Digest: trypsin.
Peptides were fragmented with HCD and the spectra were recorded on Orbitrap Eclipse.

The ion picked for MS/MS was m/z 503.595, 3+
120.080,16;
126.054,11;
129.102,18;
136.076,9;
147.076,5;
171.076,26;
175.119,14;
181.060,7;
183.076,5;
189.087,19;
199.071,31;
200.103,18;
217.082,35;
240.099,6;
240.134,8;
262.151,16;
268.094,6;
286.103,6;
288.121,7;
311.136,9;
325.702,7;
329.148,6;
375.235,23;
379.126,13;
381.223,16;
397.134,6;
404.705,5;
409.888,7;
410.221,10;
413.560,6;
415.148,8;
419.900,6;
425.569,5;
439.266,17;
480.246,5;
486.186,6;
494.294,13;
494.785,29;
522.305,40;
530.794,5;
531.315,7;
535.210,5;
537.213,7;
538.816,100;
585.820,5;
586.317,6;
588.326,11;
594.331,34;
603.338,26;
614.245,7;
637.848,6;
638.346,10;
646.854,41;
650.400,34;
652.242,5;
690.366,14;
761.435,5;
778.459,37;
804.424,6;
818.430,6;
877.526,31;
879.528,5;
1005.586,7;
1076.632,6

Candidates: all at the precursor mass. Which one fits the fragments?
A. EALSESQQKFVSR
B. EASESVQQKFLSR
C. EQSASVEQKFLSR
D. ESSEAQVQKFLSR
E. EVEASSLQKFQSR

D. Totals of matched b and y ions: 3 for A, 10 for B, 8 for C, 16 for D and 3 for E.

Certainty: confident, 99%
Assigned peaks: F immonium at 120.08 | y1 at 175.12 | a2 at 189.09 | b2-H2O at 199.07 | internal-AQ at 200.10 | b2 at 217.08 | y2 at 262.15 | b3-H2O at 286.10 | internal-SEA at 288.12 | internal-EAQ-H2O at 311.14 | y5++ at 325.70 | internal-EAQ at 329.15 | y3 at 375.24 | y6-NH3++ at 381.22 | b4-H2O at 415.15 | y7++ at 439.27 | b5-H2O at 486.19 | y8-H2O++ at 494.29 | y8-NH3++ at 494.79 | y4 at 522.31 | y9++ at 538.82 | y10-H2O++ at 594.33 | y10++ at 603.34 | b6-H2O at 614.25 | y11-H2O++ at 637.85 | y11-NH3++ at 638.35 | y11++ at 646.85 | y5 at 650.40 | y12++ at 690.37 | y6-NH3 at 761.44 | y6 at 778.46 | y7 at 877.53 | y8 at 1005.59 | y9 at 1076.63